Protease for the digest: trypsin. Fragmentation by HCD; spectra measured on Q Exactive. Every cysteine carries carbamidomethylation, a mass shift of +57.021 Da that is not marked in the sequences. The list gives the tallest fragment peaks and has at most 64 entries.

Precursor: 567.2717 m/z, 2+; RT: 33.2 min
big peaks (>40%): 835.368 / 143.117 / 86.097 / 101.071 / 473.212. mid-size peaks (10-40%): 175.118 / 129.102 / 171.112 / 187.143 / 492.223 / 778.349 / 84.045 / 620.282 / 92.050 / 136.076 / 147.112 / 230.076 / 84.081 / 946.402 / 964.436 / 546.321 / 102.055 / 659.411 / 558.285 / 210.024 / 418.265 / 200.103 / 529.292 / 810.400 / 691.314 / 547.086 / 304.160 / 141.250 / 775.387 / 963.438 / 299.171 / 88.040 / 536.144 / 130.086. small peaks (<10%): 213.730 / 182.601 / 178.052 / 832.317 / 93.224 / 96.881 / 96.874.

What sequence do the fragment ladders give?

The 2+ precursor at m/z 567.2717 corresponds to a neutral mass of 1132.529 Da.

y-ion series, C-terminus onward, starting at 19.018 (water plus a proton):
y1 175.118: +156.100 = R
y2 304.160: +129.042 = E
y4 492.223: +188.063 = a gap, perhaps G + M, or S + T
y5 620.282: +128.059 = Q
y6 691.314: +71.032 = A
y7 778.349: +87.035 = S
y8 835.368: +57.019 = G
y9 963.438: +128.070 = Q
From the end of the y ladder to the whole peptide (MH+): 170.10 = a gap, perhaps A + V, or G + L/I

From a start of one proton (1.007), the b ions read from the N-terminal end:
b2 171.112: +170.105 = a gap, perhaps A + V, or G + L/I
b3 299.171: +128.059 = Q

These singly charged ions give only part of the sequence: <170.105>QGSAQ<188.063>ER.

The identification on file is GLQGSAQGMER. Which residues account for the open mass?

Gap 170.105 -> GL (170.106)
Gap 188.063 -> GM (188.062)
The peptide's calculated mass is 1132.530 Da.

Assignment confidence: 99%
Ion assignments: y1 +R 175.118, y2 +E 304.160, y4 +GM 492.223, y5 +Q 620.282, y6 +A 691.314, y7 +S 778.349, y8 +G 835.368, y9 +Q 963.438, b2 +GL 171.112, b3 +Q 299.171, y9-NH3 946.402, y9-H2O++ 473.212, a2 143.117, int(AQ) 200.103, E-H2O immonium 84.045, L/I immonium 86.097, Q immonium 101.071, E immonium 102.055